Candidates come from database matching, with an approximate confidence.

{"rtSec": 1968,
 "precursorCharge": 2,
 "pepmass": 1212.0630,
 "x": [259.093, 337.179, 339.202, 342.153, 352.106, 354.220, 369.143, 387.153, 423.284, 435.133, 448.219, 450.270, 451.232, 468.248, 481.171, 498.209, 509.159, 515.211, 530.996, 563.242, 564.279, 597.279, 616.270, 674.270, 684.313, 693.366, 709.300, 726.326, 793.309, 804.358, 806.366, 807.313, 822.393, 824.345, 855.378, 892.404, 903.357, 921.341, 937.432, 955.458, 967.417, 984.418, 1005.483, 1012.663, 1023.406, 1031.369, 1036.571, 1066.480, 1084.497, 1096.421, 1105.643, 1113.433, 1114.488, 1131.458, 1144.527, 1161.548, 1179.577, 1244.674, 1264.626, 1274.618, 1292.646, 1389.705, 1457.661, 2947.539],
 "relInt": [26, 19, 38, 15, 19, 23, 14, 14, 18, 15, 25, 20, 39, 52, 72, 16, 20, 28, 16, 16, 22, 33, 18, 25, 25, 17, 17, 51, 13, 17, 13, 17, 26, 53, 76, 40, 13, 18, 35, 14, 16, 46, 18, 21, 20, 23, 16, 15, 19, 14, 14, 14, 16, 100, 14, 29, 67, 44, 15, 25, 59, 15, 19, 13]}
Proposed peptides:
1. (-17.03)-QPKNEEDIEIIPIQEEEEEE (0.90)
Calculated mass: 2422.0911 Da
Precursor error: +8.4 ppm
Explained intensity: 37%
Protein's organism: Homo sapiens
Measured neutral mass: 2422.111 Da
Stretches of unproven order: Q1-N4, E5-D7, Q14-E20
Annotated peaks: 259.093 y2-H2O; 339.202 int PIQ; 369.143 int QEE-H2O; 387.153 int QEE; 451.232 b4; 468.248 int PIQE; 563.242 b5-NH3; 807.313 b7-NH3; 824.345 b7; 921.341 y7; 937.432 b8; 1066.480 b9; 1131.458 y9; 1161.548 b10-H2O; 1179.577 b10; 1274.618 b11-H2O; 1292.646 b11; 1389.705 b12

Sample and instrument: The sample was obtained from Homo sapiens. Conditions of this sample: run type: fraction series; strain: IHW09031; material: HLA-homozygous B lymphoblastoid cells; medium: RPMI with 15% fetal bovine serum and sodium pyruvate; extract: HLA-DQ-bound peptides (SPVL3 antibody affinity eluate); fraction: RP-HPLC fraction 22. No protease was used to prepare these peptides. Instrument used: TripleTOF 5600.